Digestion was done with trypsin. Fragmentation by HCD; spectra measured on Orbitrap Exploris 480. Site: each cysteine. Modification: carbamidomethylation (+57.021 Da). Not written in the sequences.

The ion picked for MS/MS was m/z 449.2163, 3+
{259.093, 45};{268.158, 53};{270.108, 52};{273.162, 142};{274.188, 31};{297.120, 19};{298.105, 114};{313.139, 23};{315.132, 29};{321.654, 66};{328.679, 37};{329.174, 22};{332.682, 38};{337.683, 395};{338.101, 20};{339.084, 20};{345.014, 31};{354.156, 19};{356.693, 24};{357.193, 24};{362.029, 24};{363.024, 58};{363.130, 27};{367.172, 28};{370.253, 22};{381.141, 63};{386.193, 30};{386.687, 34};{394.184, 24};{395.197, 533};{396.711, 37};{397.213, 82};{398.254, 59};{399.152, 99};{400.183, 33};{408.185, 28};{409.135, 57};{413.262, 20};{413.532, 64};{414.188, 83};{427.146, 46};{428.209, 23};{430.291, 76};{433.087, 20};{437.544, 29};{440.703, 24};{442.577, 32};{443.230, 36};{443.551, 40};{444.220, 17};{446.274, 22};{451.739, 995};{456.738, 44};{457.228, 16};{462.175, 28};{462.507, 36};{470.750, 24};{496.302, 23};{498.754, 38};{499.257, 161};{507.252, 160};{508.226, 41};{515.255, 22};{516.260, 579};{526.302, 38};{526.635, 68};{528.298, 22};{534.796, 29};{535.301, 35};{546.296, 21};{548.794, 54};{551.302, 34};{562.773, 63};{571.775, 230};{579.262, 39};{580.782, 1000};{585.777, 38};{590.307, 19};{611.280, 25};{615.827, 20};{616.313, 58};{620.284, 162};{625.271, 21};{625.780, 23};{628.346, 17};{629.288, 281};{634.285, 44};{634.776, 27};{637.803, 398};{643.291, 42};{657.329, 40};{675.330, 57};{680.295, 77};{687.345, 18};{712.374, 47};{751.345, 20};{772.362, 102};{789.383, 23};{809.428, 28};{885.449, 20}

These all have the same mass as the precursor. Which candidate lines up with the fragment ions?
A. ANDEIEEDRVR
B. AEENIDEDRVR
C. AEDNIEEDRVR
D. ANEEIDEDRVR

ANEEIDEDRVR, listed as D. In terms of matched b and y ions, the counts are 6 for A, 8 for B, 5 for C and 11 for D.

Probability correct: 99%
Ion assignments: 259.09: int EE, 273.16: y4++, 274.19: y2, 297.12: b3-H2O, 298.11: b3-NH3, 315.13: b3, 328.68: y5-H2O++, 329.17: y5-NH3++, 337.68: y5++, 386.19: y6-H2O++, 386.69: y6-NH3++, 395.20: y6++, 413.26: y3-NH3, 427.15: b4-NH3, 430.29: y3, 443.23: y7-NH3++, 451.74: y7++, 507.25: y8-H2O++, 516.26: y8++, 571.78: y9-H2O++, 580.78: y9++, 629.29: y10-NH3++, 637.80: y10++, 657.33: y5-NH3, 772.36: y6-NH3, 789.38: y6, 885.45: y7-NH3